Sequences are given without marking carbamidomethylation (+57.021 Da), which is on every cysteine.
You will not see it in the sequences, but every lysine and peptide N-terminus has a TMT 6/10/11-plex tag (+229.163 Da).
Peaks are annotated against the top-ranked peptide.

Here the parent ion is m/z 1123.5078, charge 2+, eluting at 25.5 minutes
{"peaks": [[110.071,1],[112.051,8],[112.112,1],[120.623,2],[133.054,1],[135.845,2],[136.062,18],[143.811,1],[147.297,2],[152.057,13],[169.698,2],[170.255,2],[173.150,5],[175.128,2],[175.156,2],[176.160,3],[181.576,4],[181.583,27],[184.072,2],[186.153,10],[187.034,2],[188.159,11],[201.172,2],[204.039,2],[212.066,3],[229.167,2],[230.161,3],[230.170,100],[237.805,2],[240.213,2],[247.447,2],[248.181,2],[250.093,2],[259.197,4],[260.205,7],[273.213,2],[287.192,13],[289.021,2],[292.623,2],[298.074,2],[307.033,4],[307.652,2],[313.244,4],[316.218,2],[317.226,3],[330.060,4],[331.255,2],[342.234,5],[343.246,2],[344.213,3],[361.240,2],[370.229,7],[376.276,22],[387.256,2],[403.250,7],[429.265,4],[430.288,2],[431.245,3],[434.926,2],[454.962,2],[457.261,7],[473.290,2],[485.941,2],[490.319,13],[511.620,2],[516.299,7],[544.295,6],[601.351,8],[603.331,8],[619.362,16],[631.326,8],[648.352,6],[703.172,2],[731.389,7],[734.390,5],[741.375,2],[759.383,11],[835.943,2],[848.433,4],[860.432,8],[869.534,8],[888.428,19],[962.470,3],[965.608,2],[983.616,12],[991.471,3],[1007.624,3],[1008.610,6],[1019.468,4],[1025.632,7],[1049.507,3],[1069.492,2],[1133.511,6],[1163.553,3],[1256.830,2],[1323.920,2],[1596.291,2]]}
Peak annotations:
230.170 → whole tag
259.197 → a1
287.192 → b1
376.276 → y1
473.290 → y2-17
490.319 → y2
601.351 → y3-18
619.362 → y3
734.390 → y4
848.433 → y5
962.470 → y6
1019.468 → b8-64
1049.507 → y7
1133.511 → b9-64
1163.553 → y8
Possible identities:
* GMSSSQEM[Oxidation]NSNNDENK, medium
* GM[Oxidation]SSSQEMNSNNDENK, very low
Source protein: Surface protein P113 (P113, Q8ILP3)
Protein's organism: Plasmodium falciparum
Measured neutral mass: 2245.001 Da

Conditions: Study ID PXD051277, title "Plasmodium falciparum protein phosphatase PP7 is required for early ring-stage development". Sample species: Plasmodium falciparum 3D7. The protease used was trypsin. The fragmentation method was HCD, and the measurements were made on Orbitrap Eclipse.